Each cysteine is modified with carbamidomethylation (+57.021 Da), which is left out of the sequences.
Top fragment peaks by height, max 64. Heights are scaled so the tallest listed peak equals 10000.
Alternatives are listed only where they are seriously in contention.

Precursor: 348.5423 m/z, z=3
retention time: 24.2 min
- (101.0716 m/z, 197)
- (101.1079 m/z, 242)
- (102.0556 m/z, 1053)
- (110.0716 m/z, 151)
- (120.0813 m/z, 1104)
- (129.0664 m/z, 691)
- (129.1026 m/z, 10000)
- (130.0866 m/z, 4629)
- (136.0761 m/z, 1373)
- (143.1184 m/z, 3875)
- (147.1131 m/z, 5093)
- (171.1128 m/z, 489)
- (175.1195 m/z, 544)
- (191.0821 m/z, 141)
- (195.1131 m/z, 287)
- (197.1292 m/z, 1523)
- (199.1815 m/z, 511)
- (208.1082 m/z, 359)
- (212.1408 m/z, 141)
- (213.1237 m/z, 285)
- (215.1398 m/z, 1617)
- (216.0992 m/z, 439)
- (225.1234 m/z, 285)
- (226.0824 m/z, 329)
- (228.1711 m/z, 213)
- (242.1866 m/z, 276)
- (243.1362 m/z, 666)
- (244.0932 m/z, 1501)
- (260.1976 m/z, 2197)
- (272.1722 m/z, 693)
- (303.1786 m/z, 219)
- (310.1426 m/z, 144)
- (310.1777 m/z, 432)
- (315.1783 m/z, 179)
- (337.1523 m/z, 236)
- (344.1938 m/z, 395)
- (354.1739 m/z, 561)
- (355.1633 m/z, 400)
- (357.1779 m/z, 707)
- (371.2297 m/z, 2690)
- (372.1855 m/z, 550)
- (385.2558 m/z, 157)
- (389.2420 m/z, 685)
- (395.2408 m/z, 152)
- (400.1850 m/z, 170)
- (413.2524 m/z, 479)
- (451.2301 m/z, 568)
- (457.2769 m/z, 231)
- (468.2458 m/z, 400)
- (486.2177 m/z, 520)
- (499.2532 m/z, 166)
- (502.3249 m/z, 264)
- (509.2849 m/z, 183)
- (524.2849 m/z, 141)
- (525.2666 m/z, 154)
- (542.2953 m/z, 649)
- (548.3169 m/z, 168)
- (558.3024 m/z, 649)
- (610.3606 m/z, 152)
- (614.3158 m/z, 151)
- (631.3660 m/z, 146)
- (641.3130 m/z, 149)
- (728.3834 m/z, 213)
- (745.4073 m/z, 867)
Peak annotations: 147.1131 [y1], 260.1976 [y2], 389.2420 [y3], 502.3249 [y4], 631.3660 [y5], 745.4073 [y6], 171.1128 [b2], 413.2524 [b4], 542.2953 [b5], 129.1026 [y1-H2O], 130.0866 [y1-NH3], 242.1866 [y2-H2O], 371.2297 [y3-H2O], 728.3834 [y6-NH3], 395.2408 [b4-H2O], 524.2849 [b5-H2O], 525.2666 [b5-NH3], 143.1184 [a2], 385.2558 [a4], 215.1398 [internal EI-CO], 216.0992 [internal NE-CO], 225.1234 [internal EI-H2O], 226.0824 [internal NE-H2O], 228.1711 [internal VK], 243.1362 [internal EI], 244.0932 [internal NE], 357.1779 [internal NEI], 486.2177 [internal NEIE], 101.1079 [immonium K], 102.0556 [immonium E]
Best match: AVKNEIEIK (0.50); AVKNEIELK (0.50)
Neutral mass: 1042.605 Da

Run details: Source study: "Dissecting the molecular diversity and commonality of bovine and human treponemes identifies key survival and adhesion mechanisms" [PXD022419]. The sample: organism: Treponema sp. T19; material: cell pellet. Proteolysis was carried out with trypsin. Tandem mass spectra were obtained on Q Exactive.